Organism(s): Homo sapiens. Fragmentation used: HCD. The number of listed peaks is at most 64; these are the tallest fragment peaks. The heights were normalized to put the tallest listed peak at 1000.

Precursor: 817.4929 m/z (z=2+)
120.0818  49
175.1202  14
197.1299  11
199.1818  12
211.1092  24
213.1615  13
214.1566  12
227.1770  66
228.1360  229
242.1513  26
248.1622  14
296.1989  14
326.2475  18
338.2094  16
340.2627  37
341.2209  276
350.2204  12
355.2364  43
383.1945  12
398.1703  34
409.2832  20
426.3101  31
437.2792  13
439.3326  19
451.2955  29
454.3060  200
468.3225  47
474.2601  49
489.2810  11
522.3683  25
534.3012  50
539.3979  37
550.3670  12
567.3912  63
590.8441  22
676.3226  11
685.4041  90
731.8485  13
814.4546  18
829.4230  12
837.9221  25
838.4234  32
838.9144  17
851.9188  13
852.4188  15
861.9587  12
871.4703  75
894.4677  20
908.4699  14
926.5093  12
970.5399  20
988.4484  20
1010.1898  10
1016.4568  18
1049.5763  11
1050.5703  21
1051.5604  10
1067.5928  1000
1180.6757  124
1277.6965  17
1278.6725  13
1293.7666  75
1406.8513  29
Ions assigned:
  175.12 y1 +R
  489.28 y4 +TNV
  685.40 y6 +PV
  814.45 y7 +E
  871.47 y8 +G
  970.54 y9 +V
  1067.59 y10 +P
  534.30 y10++
  1180.68 y11 +L
  590.84 y11++
  1293.77 y12 +L
  1406.85 y13 +I
  228.14 b2 +VQ
  341.22 b3 +I
  454.31 b4 +L
  567.39 b5 +L
  1049.58 y10-H2O
  1050.57 y10-NH3
  211.11 b2-NH3
  437.28 b4-NH3
  550.37 b5-NH3
  426.31 a4
  539.40 a5
  197.13 internal-PV
  199.18 internal-IL-CO
  214.16 internal-QI-CO
  227.18 internal-IL
  242.15 internal-QI
  340.26 internal-ILL
  355.24 internal-QIL
  383.19 internal-PVGE
  468.32 internal-QILL
Suggested sequence: VQILLPVGEPVTNVR - secure, 99%
Elemental formula: C74H128N20O21 | Precursor error: +9.1 ppm | Cleavages seen: 10 of 14 | Protein match: F-BAR domain only protein 1 (FCHO1, O14526) | Organism: Homo sapiens | Observed mass: 1632.971 Da | Stretches of unproven order: V1-Q2, P10-V11, T12-V14